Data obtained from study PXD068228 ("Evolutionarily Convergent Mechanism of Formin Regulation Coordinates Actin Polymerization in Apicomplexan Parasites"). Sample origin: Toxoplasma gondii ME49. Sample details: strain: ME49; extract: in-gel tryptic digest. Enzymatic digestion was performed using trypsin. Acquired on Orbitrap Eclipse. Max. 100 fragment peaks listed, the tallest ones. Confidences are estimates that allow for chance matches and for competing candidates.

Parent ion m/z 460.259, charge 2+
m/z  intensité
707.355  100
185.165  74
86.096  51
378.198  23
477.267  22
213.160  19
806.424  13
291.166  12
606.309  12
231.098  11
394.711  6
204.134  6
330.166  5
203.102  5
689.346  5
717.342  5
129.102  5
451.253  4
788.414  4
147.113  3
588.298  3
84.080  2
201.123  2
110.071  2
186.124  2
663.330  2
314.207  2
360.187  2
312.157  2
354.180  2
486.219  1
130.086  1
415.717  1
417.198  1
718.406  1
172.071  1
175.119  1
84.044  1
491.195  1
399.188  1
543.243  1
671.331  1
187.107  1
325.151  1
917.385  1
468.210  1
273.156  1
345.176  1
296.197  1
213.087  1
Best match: LVTEVSSGK (high)
Modified residues: none
Molecular formula: C39H70N10O15
Monoisotopic mass: 918.5022 Da
Share of listed intensity explained: 94%
Protein match: Uncharacterized protein (TGME49_250820, A0A125YIE5)
Position in protein: 191-199
Neutral mass: 918.503 Da
Order not fixed by the main ion series: none
Fragment matches: immonium E-18 = 84.044, immonium K-17 = 84.080, immonium L/I = 86.096, y1-18 = 129.102, y1-17 = 130.086, y1 = 147.113, a2 = 185.165, y2-18 = 186.124, y2-17 = 187.107, internal VT = 201.123, internal TE-28 = 203.102, y2 = 204.134, internal TE-18 = 213.087, b2 = 213.160, internal TE = 231.098, y3-18 = 273.156, y3 = 291.166, b3-18 = 296.197, internal VTE-18 = 312.157, b3 = 314.207, internal VTE = 330.166, y7-18^2+ = 345.176, y7^2+ = 354.180, y4-18 = 360.187, y4 = 378.198, y8-18^2+ = 394.711, internal TEVS = 417.198, precursor-18^2+ = 451.253, y5 = 477.267, y6-18 = 588.298, y6 = 606.309, y7-18 = 689.346, y7 = 707.355, y8-18 = 788.414, y8 = 806.424